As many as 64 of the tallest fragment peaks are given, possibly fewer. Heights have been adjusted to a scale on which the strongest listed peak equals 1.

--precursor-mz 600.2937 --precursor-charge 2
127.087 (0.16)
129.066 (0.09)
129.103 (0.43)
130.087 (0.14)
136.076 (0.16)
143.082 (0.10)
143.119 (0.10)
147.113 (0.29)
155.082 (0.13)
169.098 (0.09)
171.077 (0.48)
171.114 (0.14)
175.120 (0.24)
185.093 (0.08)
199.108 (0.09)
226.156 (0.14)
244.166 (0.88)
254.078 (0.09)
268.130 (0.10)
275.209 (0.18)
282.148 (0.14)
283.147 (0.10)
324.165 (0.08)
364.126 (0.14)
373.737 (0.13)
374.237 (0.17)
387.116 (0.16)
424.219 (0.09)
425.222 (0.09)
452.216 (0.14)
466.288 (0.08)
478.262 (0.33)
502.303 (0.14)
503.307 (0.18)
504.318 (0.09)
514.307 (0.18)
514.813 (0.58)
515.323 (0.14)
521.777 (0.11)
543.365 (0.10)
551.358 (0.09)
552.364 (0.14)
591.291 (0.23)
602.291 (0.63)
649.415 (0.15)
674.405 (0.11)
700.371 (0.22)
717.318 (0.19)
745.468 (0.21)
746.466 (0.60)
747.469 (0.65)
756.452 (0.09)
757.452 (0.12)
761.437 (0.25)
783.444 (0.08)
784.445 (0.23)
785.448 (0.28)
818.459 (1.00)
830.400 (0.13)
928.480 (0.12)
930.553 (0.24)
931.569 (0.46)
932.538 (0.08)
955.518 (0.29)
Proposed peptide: (ac)-DSHGSMGLVVR
Conf.: toss-up, 60%
Observed mass: 1198.573 Da
Annotated peaks:
175.120,y1+ +R
543.365,y5+
674.405,y6+ +M
761.437,y7+ +S
818.459,y8+ +G
955.518,y9+ +H
478.262,y9++
521.777,y10++ +S
364.126,b3-H2O+
591.291,precursor-H2O++

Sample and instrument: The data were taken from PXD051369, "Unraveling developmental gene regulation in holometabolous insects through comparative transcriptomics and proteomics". Origin (species): Bombyx mori. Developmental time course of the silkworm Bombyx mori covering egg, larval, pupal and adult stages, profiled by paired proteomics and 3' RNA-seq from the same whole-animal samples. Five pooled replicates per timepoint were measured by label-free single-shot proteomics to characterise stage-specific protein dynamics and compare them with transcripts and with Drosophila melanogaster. Cryo-milled whole animals lysed in LDS/DTT, short NuPAGE gel run, in-gel trypsin digestion, C18 StageTips; 50 cm C18 nanoLC, Orbitrap Exploris 480, positive mode, top-20 DDA; MaxQuant LFQ. Recorded for this sample: material: whole animal; time: pupa, day 3 post-pupation; stage: pupa. Peptides were generated by digestion with trypsin. MS/MS on Orbitrap Exploris 480, fragmentation by HCD.